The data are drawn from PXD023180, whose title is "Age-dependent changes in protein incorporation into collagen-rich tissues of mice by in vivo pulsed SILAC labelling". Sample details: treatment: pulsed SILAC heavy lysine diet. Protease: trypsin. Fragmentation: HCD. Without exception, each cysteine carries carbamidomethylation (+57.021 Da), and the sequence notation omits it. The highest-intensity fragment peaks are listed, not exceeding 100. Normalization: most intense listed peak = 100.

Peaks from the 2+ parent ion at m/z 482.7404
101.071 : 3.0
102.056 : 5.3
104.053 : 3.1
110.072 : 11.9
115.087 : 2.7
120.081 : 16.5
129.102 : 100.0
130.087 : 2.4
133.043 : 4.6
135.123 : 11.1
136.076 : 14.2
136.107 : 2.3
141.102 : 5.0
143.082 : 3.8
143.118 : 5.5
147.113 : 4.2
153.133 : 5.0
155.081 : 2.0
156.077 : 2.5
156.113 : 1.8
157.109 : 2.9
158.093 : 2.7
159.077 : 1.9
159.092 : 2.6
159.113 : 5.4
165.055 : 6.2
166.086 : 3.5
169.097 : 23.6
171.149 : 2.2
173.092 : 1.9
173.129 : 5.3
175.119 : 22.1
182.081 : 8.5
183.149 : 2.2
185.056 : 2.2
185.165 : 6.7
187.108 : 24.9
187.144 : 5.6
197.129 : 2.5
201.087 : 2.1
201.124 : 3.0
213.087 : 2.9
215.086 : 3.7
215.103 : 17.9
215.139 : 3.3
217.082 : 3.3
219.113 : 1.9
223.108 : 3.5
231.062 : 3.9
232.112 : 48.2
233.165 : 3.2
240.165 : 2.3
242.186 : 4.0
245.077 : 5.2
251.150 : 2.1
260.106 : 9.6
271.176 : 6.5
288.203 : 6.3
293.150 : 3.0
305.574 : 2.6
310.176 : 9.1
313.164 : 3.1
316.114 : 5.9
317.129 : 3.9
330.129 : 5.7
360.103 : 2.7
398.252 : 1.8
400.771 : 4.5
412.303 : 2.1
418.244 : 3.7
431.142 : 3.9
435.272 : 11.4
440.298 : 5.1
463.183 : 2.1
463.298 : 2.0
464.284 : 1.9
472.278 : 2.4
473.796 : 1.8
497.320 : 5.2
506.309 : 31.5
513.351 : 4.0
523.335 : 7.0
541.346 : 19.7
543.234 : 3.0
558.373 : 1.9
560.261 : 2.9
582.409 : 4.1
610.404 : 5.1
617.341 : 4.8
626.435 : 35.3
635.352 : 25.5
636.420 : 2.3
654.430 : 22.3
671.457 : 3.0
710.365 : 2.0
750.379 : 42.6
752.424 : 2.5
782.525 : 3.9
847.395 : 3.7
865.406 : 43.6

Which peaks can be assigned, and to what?
175.119 → y1
288.203 → y2
435.272 → y3
506.309 → y4
635.352 → y5
750.379 → y6
865.406 → y7
215.103 → b2
330.129 → b3
157.109 → y1-H2O
158.093 → y1-NH3
271.176 → y2-NH3
418.244 → y3-NH3
617.341 → y5-H2O
847.395 → y7-H2O
187.108 → a2
316.114 → internal-DEA
360.103 → internal-DDE
431.142 → internal-DDEA
463.183 → internal-DEAF
102.056 → Imm-E
120.081 → Imm-F

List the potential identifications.
VDDEAFIR 99%